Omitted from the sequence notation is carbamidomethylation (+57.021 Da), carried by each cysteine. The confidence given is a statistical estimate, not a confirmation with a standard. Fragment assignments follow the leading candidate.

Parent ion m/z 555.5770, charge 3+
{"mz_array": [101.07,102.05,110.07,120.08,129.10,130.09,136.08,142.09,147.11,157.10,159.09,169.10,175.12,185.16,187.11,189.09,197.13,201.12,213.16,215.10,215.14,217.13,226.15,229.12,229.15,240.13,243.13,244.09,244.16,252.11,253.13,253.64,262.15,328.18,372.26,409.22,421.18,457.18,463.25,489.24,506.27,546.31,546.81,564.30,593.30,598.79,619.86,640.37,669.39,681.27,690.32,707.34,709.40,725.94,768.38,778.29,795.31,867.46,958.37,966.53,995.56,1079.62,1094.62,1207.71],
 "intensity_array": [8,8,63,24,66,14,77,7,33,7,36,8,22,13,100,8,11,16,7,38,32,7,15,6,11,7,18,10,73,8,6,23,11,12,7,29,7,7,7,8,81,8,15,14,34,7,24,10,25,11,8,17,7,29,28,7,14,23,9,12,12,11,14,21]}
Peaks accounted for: y_1 (175.12); y_2 (262.15); y_3 (409.22); y_4 (506.27); y_4^2 (253.64); y_5 (593.30); y_6 (707.34); b_6 (681.27); b_7 (795.31); b_8 (958.37); y_4-NH3 (489.24); y_6-NH3 (690.32); b_7-NH3 (778.29); immonium E (102.05); immonium H (110.07); immonium F (120.08); immonium Y (136.08); immonium W (159.09)
Possible sequences: {"GGWNHENYNSPFSR": 0.99}
Theoretical neutral mass: 1663.7128 Da | Error: -2.2 ppm | Share of listed intensity explained: 37% | Bond coverage: 8 of 13 | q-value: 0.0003 | Protein: Acidic mammalian chitinase-like (LOC116307680, A0A6P8J1N3) | Neutral mass: 1663.709 Da | Specificity: one end was not made by the enzyme | Stretches of unproven order: G1-E6

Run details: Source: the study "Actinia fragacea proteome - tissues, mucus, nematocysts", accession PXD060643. The specimen is from Actinia fragacea. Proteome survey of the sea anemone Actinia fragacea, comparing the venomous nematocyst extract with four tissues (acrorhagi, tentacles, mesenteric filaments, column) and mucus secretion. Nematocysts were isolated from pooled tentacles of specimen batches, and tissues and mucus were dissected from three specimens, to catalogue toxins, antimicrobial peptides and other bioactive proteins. Sample details: extract: SDT buffer protein extract, trypsin digest. The enzyme used for digestion was trypsin. Acquisition: HCD on Q Exactive HF.